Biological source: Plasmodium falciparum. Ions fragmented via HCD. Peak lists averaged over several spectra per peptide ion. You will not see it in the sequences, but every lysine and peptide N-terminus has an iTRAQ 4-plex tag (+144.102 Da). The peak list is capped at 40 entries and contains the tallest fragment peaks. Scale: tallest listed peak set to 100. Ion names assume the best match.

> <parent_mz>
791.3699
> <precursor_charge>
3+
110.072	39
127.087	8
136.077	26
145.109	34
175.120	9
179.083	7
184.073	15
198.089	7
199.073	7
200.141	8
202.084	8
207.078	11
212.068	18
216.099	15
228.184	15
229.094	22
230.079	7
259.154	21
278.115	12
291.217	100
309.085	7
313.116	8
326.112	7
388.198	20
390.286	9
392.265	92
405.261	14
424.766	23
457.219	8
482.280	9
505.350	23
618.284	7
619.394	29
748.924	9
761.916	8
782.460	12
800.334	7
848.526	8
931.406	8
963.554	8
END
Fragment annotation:
* 291.217 = y1 +K
* 392.265 = y2 +T
* 505.350 = y3 +I
* 619.394 = y4 +N
* 782.460 = y5 +Y
* 259.154 = b1 +N
* 388.198 = b2 +E
* 931.406 = b7
* 457.219 = b3-H2O
* 800.334 = b6-NH3
* 184.073 = internal SN-H2O
* 198.089 = internal NT-H2O
* 202.084 = internal SN
* 216.099 = internal NT
* 229.094 = internal NN
* 278.115 = internal NY
* 136.077 = imm Y
* 145.109 = cleaved tag
Best match: NESNNNNSENTNNYNITK
Confidence in the match: 90%
Lower-ranked matches: nothing close
PTMs: only the fixed ones; Molecular formula: C89[13C]6H150N30[15N]2O39; Monoisotopic mass: 2371.0880 Da; Cleavages seen: 8 of 17; Residues whose order the peaks leave open: S3-N7, S8-N13